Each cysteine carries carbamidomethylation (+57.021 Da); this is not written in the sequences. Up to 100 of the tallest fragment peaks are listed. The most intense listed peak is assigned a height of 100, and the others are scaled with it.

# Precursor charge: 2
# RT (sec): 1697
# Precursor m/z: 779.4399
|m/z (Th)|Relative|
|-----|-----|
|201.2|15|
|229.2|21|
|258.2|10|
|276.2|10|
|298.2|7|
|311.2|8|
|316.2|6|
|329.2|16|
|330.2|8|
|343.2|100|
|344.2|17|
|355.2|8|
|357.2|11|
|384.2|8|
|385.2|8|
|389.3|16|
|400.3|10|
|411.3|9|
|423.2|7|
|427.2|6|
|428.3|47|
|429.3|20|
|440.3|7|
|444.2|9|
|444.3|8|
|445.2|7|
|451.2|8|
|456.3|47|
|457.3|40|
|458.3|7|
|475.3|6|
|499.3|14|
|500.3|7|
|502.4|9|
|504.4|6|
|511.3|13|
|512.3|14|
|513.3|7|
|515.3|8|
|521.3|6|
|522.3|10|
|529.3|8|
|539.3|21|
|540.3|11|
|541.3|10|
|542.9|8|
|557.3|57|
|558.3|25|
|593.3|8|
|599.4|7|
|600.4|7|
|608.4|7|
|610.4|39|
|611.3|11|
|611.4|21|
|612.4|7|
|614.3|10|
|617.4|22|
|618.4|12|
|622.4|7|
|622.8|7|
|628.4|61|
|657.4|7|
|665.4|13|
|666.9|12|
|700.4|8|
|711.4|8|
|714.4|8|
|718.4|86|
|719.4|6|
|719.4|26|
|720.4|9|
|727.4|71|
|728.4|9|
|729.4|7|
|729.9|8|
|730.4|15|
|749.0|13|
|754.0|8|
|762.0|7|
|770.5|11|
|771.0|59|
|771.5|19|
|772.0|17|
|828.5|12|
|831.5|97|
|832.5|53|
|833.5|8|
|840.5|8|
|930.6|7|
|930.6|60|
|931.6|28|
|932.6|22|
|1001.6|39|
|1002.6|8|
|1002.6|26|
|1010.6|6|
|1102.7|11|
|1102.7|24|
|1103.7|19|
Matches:
1. VENLTAVITDLLEK [very strong]
Modifications: none; Theoretical neutral mass: 1556.8661 Da; Error: -0.6 ppm; Share of listed intensity explained: 58%; Bonds covered: 12 of 13; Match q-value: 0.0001; Source protein: Calcium channel YVC1 (YVC1, Q12324); Organism: Saccharomyces cerevisiae; Precursor neutral mass: 1556.865 Da; Residues whose order the peaks leave open: E13-K14
Assignments:
b3+: 343.2
y7+: 831.5
y6+: 718.4
b7+: 727.4
b6+: 628.4
y8+: 930.6
b5+: 557.3
y7+ isotope: 832.5
b4+: 456.3
a4+: 428.3
b6-H2O+: 610.4
y9+: 1001.6
y8+ isotope: 931.6
b5+ isotope: 558.3
y10+: 1102.7
y5+: 617.4
b2+: 229.2
b5-H2O+: 539.3
y10+ isotope: 1103.7
y3+: 389.3
a2+: 201.2
y12++: 665.4
precursor-H2O++: 770.5
y2-H2O+: 258.2
y2+: 276.2
b7+ isotope: 728.4
y4+: 502.4
y6-H2O+: 700.4
a5+: 529.3
y13++: 729.9
y9+ isotope: 1002.6
b8+: 840.5
y11++: 608.4
y6+ isotope: 719.4

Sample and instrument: Sample species: Saccharomyces cerevisiae. Experimental condition: strain: BY4741; material: isolated vacuoles; genotype: vps35 deletion; time: stationary phase. Proteolysis: trypsin. Fragment tolerance: 0.5 m/z.